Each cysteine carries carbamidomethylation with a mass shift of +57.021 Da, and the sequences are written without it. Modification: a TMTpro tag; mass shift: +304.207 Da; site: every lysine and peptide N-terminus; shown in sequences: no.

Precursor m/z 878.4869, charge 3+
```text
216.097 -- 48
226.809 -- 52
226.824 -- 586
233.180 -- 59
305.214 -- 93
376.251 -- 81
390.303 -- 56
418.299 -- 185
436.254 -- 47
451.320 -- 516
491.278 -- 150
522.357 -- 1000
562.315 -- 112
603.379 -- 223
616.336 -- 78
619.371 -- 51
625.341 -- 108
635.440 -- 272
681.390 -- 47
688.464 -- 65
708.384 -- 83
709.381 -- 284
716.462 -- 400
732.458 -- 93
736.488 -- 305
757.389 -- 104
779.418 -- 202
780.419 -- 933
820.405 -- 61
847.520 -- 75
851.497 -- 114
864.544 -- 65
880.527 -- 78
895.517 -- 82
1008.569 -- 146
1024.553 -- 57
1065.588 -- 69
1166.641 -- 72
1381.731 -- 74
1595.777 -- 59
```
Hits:
1. IGQIYEGTTNM[Oxidation]QLQTIAK (99%)
Modifications: oxidation on M11
Theoretical neutral mass: 2632.4391 Da
Precursor mass error: -0.1 ppm
Intensity explained: 51%
Bonds covered: 12 of 17
Observed mass: 2632.439 Da
Explained peaks:
```text
216.097 -- 48 = internal TN
226.809 -- 52 = ?
226.824 -- 586 = ?
233.180 -- 59 = ?
305.214 -- 93 = whole tag
376.251 -- 81 = ?
390.303 -- 56 = a1
418.299 -- 185 = b1
436.254 -- 47 = ?
451.320 -- 516 = y1
491.278 -- 150 = ?
522.357 -- 1000 = y2
562.315 -- 112 = ?
603.379 -- 223 = b3
616.336 -- 78 = ?
619.371 -- 51 = ?
625.341 -- 108 = ?
635.440 -- 272 = y3
681.390 -- 47 = ?
688.464 -- 65 = a4
708.384 -- 83 = ?
709.381 -- 284 = ?
716.462 -- 400 = b4
732.458 -- 93 = ?
736.488 -- 305 = y4
757.389 -- 104 = ?
779.418 -- 202 = ?
780.419 -- 933 = ?
820.405 -- 61 = ?
847.520 -- 75 = y5-NH3
851.497 -- 114 = ?
864.544 -- 65 = y5
880.527 -- 78 = ?
895.517 -- 82 = ?
1008.569 -- 146 = b6
1024.553 -- 57 = ?
1065.588 -- 69 = b7
1166.641 -- 72 = b8
1381.731 -- 74 = b10
1595.777 -- 59 = ?
```

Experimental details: Source species: Bdellovibrio bacteriovorus HD100. Experimental condition: strain: HD100 and K-12 MG1655; material: cell pellet; genotype: wild type; medium: Ca/HEPES buffer. The proteins had been digested by trypsin. Source instrument: Orbitrap Fusion Lumos.